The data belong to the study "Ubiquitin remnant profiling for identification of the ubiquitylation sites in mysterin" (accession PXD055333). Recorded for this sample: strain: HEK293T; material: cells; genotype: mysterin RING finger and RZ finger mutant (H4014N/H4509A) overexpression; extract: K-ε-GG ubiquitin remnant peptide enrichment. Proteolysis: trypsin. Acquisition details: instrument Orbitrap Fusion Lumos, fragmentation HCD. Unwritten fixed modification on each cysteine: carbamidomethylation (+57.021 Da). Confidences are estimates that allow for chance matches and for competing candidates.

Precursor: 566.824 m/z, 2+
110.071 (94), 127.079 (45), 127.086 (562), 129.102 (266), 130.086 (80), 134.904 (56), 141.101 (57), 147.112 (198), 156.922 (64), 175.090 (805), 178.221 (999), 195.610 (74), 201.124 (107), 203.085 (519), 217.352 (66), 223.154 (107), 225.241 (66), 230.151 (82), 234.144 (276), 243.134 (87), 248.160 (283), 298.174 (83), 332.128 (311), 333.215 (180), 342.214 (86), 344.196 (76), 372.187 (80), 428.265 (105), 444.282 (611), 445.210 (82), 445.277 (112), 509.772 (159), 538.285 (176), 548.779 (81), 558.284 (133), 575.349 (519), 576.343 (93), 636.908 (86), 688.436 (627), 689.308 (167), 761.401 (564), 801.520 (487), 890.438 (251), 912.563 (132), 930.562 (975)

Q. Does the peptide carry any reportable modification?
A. Yes, as follows: a diglycine remnant of ubiquitin on K6.

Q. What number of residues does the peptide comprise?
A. 9 residues in total.

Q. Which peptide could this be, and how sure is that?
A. {"AMELLK(gg)VSK": "very strong, 99%"}

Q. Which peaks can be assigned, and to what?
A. 930.562: y7; 175.090: a2; 688.436: y5; 575.349: y4; 203.085: b2; 801.520: y6; 332.128: b3; 234.144: y2; 129.102: y1-H2O; 147.112: y1; 333.215: y3; 243.134: int(EL); 342.214: int(K(gg)V); 445.210: b4; 130.086: y1-NH3